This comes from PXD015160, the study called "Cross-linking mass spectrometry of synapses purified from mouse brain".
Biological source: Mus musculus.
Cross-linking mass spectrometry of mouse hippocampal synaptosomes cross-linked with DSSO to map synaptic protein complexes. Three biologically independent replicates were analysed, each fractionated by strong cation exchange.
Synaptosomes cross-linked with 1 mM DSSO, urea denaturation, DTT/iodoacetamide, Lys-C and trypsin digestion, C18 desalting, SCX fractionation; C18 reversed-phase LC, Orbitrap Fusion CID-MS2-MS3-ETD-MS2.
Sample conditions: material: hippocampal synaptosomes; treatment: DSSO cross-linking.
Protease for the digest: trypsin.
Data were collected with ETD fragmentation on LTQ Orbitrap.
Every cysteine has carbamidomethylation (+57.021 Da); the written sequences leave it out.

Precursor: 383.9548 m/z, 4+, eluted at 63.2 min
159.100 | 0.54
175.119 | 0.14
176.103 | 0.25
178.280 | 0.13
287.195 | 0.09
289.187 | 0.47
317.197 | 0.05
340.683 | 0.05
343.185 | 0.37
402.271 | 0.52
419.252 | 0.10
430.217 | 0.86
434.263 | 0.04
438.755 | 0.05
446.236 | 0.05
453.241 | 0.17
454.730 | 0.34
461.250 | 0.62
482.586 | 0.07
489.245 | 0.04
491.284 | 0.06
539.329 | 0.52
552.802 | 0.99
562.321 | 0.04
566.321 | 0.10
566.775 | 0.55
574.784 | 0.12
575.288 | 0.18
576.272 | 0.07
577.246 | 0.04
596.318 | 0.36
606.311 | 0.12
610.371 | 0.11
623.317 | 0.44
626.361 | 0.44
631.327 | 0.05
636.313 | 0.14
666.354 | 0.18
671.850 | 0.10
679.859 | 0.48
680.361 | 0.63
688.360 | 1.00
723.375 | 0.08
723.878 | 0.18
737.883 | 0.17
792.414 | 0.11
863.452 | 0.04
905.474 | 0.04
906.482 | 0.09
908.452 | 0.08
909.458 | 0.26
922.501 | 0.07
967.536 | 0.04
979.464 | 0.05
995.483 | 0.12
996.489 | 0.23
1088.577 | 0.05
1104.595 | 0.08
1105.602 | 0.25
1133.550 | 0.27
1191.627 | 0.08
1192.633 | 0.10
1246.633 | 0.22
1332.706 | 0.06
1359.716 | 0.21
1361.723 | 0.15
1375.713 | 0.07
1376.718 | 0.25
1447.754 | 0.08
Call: ASLLHSMPLHSSPR
ID confidence: 99%
Mods: none
Calculated monoisotopic mass: 1531.7929 Da
Explained intensity: 72%
Bonds covered: 11 of 13
From protein: CLIP-associating protein 2 (Clasp2, Q8BRT1)
Residues: 994-1007
Peak labels: 159.10 = z1 | 175.12 = y1 | 176.10 = c2 | 289.19 = c3 | 340.68 = z6++ | 343.19 = z3 | 402.27 = c4 | 430.22 = z4 | 446.24 = y4 | 454.73 = z8++ | 482.59 = z13+++ | 539.33 = c5 | 552.80 = c10++ | 566.78 = z10++ | 596.32 = c11++ | 623.32 = z11++ | 626.36 = c6 | 679.86 = z12++ | 680.36 = z6 | 688.36 = c13++ | 723.38 = z13++ | 908.45 = z8 | 909.46 = z8+H | 967.54 = c9 | 995.48 = z9 | 996.49 = z9+H | 1104.60 = c10 | 1133.55 = z10+H | 1191.63 = c11 | 1192.63 = c11 iso1 | 1246.63 = z11+H | 1359.72 = z12+H | 1375.71 = c13